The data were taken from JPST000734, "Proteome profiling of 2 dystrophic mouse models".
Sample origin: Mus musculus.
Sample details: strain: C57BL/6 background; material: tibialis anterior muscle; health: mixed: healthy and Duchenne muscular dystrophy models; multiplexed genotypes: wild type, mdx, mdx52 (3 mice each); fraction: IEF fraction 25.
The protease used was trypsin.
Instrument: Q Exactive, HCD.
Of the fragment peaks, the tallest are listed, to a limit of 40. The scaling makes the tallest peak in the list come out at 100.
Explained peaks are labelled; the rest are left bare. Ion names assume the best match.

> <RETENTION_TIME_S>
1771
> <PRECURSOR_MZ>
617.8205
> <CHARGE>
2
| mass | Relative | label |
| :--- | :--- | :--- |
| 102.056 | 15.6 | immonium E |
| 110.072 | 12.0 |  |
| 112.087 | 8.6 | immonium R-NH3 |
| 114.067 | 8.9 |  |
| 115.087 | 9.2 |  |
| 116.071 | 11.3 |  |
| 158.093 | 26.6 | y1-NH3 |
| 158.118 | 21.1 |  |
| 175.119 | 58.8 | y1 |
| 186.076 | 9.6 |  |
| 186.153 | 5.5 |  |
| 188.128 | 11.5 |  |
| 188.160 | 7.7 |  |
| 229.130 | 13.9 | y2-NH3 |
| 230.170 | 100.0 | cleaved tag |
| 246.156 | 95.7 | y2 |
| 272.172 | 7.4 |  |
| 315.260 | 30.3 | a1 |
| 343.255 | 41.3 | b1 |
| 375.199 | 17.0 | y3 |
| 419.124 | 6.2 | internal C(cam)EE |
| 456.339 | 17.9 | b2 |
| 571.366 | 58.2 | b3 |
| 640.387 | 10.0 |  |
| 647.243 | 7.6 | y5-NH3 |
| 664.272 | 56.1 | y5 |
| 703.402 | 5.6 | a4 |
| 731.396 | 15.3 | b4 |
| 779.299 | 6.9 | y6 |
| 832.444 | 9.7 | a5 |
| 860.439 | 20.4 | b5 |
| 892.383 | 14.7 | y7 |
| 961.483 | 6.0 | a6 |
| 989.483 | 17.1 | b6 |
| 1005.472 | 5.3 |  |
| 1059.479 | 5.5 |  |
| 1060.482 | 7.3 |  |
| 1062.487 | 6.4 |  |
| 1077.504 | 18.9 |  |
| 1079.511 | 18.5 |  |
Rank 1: (tmt)-IIDC(cam)EEAR
How sure: 99%
Could also be: none close
Formula: C48[13C]4H88N13[15N]O18S
Monoisotopic mass: 1233.6226 Da
Species: Mus musculus
Neutral mass: 1233.626 Da